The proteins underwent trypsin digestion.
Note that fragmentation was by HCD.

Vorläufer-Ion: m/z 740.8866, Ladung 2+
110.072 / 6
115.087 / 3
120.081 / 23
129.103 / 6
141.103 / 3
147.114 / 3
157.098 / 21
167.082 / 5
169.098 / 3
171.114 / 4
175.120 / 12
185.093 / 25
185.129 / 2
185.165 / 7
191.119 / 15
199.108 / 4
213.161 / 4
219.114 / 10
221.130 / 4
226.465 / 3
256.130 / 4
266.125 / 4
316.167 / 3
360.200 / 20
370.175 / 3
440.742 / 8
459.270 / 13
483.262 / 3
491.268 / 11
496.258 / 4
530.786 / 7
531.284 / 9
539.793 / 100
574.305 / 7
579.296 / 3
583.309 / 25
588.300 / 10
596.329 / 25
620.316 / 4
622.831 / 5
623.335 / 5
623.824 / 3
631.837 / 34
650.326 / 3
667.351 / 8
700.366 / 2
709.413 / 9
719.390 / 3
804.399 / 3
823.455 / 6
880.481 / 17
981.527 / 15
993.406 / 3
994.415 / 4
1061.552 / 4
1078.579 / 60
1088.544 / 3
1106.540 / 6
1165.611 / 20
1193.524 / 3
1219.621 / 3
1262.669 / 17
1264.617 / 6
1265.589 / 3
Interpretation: FAPSPTGNLHVGGAR
Estimated confidence: 0.99
Competing matches: none
Modifications: none | Formula: C65H101N21O19 | Calculated monoisotopic mass: 1479.7583 Da | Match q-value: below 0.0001
Peak assignments:
* 110.072 = imm(H)
* 120.081 = imm(F)
* 129.103 = internal VG-CO
* 141.103 = internal AP-CO
* 157.098 = internal VG
* 167.082 = internal PS-H2O
* 169.098 = internal AP
* 171.114 = internal PT-CO
* 175.120 = y1
* 185.093 = internal PS
* 191.119 = a2
* 199.108 = internal PT
* 219.114 = b2
* 256.130 = internal APS
* 316.167 = b3
* 360.200 = y4
* 370.175 = internal PTGN
* 440.742 = y9^2
* 459.270 = y5
* 491.268 = y10^2
* 530.786 = y11-H2O^2
* 531.284 = y11-NH3^2
* 539.793 = y11^2
* 574.305 = y12-H2O^2
* 583.309 = y12^2
* 596.329 = y6
* 620.316 = internal PTGNLH
* 622.831 = y13-H2O^2
* 623.335 = y13-H2O^2+i
* 631.837 = y13^2
* 667.351 = y14^2
* 709.413 = y7
* 823.455 = y8
* 880.481 = y9
* 981.527 = y10
* 1061.552 = y11-NH3
* 1078.579 = y11
* 1165.611 = y12
* 1262.669 = y13